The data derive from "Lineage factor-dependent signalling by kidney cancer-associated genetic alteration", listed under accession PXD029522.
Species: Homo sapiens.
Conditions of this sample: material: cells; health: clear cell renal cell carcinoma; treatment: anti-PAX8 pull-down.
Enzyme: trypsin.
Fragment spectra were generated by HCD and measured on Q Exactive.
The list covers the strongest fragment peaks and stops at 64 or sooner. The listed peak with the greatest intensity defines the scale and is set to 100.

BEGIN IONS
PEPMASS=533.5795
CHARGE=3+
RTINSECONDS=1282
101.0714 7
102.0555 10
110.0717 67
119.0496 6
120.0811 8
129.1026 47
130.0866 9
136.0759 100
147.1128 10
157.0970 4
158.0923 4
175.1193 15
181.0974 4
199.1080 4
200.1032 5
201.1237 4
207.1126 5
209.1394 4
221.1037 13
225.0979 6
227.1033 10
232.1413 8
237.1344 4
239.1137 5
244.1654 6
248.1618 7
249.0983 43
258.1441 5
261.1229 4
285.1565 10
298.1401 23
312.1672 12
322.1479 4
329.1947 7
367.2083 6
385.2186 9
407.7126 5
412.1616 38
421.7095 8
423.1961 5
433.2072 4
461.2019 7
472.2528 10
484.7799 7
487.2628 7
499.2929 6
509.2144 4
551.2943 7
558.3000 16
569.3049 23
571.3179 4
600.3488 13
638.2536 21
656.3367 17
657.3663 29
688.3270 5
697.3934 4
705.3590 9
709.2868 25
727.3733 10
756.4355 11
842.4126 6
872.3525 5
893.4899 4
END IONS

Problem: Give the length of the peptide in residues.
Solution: Peptide length = 14 residues.

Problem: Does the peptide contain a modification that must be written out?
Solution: Yes. On the peptide: cyclisation to pyroglutamate on the N-terminus.

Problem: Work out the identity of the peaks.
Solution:
mz,ion
147.1128,y1 +K
248.1618,y2 +T
385.2186,y3 +H
472.2528,y4 +S
569.3049,y5 +P
285.1565,y5²⁺
656.3367,y6 +S
727.3733,y7 +A
249.0983,b2 +[Gln->pyro-Glu]-QH
412.1616,b3 +Y
509.2144,b4 +P
638.2536,b5 +E
709.2868,b6 +A
872.3525,b7 +Y
129.1026,y1-H2O
130.0866,y1-NH3
367.2083,y3-H2O
551.2943,y5-H2O
221.1037,a2
199.1080,internal-PE-CO
225.0979,internal-SH
227.1033,internal-PE
239.1137,internal-HT
261.1229,internal-YP
298.1401,internal-PEA
423.1961,internal-PSHT
461.2019,internal-YPEA
101.0714,immonium Q
102.0555,immonium E
110.0717,immonium H
136.0759,immonium Y

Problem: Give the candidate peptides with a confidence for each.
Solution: [Gln->pyro-Glu]-QHYPEAYASPSHTK
Probability correct: 99%
Competing matches: none

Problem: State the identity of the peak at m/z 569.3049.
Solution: The ion y5 accounts for m/z 569.3049: the last 5 residues (PSHTK), charge 1+.

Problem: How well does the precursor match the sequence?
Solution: m/z calculated: 533.5793. Resulting error: +0.3 ppm.

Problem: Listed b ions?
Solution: b2, b3, b4, b5, b6 and b7.